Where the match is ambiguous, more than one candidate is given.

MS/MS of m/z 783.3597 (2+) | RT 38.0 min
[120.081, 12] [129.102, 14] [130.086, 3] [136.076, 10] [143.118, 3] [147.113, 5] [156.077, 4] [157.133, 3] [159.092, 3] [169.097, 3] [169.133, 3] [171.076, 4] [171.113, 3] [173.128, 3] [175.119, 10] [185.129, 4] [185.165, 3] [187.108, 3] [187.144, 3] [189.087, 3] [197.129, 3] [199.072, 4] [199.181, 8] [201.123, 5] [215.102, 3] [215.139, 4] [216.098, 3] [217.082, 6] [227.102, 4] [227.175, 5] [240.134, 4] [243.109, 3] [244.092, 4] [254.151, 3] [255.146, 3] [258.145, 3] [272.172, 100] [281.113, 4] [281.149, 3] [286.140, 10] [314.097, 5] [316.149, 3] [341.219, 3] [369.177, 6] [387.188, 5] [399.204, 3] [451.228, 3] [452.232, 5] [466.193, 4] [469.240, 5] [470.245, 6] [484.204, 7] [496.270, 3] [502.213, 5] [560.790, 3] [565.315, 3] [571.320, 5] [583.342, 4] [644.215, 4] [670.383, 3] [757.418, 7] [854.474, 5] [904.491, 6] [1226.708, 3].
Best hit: ESDSNEFSVIADPR (prob. 99%)
Molecular formula: C65H100N18O27 | Calculated mass: 1564.7005 Da | Explained intensity: 49% | Protein match: Endoplasmin (Hsp90b1, P08113) | Protein positions: 224-237
Fragment matches: 120.081 -> immonium F; 157.133 -> internal IA-28; 169.097 -> internal SV-18; 175.119 -> y1; 185.129 -> internal IA; 187.108 -> internal SV; 189.087 -> a2; 199.072 -> b2-18; 216.098 -> internal NE-28; 217.082 -> b2; 244.092 -> internal NE; 255.146 -> y2-17; 272.172 -> y2; 314.097 -> b3-18; 571.320 -> y5; 644.215 -> b6-18; 670.383 -> y6; 757.418 -> y7; 904.491 -> y8

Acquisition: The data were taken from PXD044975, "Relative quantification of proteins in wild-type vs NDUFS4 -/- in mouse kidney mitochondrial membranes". The specimen is from Mus musculus. Sample details: material: kidney mitochondrial membranes; genotype: Ndufs4 knockout (-/-); health: Leigh syndrome model; time: age 4-5 weeks. The digest was prepared with trypsin. Spectra were acquired by HCD fragmentation; the instrument was Q Exactive HF.